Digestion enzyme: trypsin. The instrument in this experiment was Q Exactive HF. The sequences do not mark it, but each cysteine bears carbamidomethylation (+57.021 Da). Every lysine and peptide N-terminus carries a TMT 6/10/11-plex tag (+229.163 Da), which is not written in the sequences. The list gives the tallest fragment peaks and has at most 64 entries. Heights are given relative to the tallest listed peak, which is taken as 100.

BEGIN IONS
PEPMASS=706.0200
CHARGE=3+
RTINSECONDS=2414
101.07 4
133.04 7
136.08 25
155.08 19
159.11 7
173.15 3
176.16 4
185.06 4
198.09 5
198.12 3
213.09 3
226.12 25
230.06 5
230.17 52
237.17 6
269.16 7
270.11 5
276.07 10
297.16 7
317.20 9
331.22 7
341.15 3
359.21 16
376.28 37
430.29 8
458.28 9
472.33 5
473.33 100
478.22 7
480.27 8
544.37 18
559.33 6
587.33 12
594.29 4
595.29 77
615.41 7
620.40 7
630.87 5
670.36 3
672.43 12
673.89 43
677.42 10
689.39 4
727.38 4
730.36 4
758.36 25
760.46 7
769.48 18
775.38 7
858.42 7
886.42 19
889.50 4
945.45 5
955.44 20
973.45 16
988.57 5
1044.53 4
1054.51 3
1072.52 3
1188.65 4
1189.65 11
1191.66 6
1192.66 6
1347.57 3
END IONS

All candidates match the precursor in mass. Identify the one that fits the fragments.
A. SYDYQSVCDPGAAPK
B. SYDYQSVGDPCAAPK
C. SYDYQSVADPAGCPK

A.

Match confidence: very high, 99%
Interpreted peaks: 376.28: y(1) | 473.33: y(2) | 237.17: y(2) 2+ | 544.37: y(3) | 615.41: y(4) | 672.43: y(5) | 769.48: y(6) | 1044.53: y(8) | 317.20: b(1) | 480.27: b(2) | 595.29: b(3) | 758.36: b(4) | 886.42: b(5) | 973.45: b(6) | 1072.52: b(7) | 1347.57: b(9) | 955.44: b(6)-H2O | 1054.51: b(7)-H2O | 730.36: a(4) | 858.42: a(5) | 155.08: internal PG | 213.09: internal DP | 226.12: internal PGA | 270.11: internal DPG | 276.07: internal CD | 297.16: internal PGAA | 341.15: internal DPGA | 101.07: imm. Q | 133.04: imm. C(cam) | 136.08: imm. Y | 230.17: intact tag